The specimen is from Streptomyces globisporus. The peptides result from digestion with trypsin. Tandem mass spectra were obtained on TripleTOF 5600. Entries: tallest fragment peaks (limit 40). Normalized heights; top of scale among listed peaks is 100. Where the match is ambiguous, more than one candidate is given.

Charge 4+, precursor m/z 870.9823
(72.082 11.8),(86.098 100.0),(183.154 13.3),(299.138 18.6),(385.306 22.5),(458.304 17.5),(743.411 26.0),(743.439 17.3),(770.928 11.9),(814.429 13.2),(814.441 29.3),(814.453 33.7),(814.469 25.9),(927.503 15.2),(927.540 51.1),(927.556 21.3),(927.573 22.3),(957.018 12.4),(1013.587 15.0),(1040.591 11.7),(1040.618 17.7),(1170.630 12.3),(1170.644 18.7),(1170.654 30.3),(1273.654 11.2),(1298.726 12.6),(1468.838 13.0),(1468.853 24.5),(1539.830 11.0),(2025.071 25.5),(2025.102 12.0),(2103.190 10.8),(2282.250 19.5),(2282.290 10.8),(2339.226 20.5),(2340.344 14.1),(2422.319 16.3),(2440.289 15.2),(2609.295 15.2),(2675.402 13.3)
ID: KAMLADIAILTGGTVISEEVGLKLENAGLDLLGR (high)
PTMs: none
Formula: C153H266N40O49S
Precursor error: -7.8 ppm
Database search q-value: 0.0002
Protein: Chaperonin GroEL (groL, A0A423V5M7)
Residues: 284-317
Species: Streptomyces globisporus
Order not fixed by the main ion series: K1-I7, T11-I16, S17-V20, G21-L22, L24-N26, G28-D30, L31-R34
Assignments:
(72.082 11.8) <imm. V>,(86.098 100.0) <imm. L/I>,(183.154 13.3) <unknown>,(299.138 18.6) <unknown>,(385.306 22.5) <unknown>,(458.304 17.5) <y4>,(743.411 26.0) <b7>,(743.439 17.3) <y7>,(770.928 11.9) <unknown>,(814.429 13.2) <unknown>,(814.441 29.3) <y24(3+)>,(814.453 33.7) <b8>,(814.469 25.9) <y8>,(927.503 15.2) <unknown>,(927.540 51.1) <b9>,(927.556 21.3) <unknown>,(927.573 22.3) <unknown>,(957.018 12.4) <y18(2+)>,(1013.587 15.0) <unknown>,(1040.591 11.7) <unknown>,(1040.618 17.7) <b10>,(1170.630 12.3) <unknown>,(1170.644 18.7) <y11>,(1170.654 30.3) <unknown>,(1273.654 11.2) <unknown>,(1298.726 12.6) <y12>,(1468.838 13.0) <unknown>,(1468.853 24.5) <y14>,(1539.830 11.0) <unknown>,(2025.071 25.5) <unknown>,(2025.102 12.0) <unknown>,(2103.190 10.8) <unknown>,(2282.250 19.5) <unknown>,(2282.290 10.8) <unknown>,(2339.226 20.5) <unknown>,(2340.344 14.1) <unknown>,(2422.319 16.3) <unknown>,(2440.289 15.2) <unknown>,(2609.295 15.2) <unknown>,(2675.402 13.3) <unknown>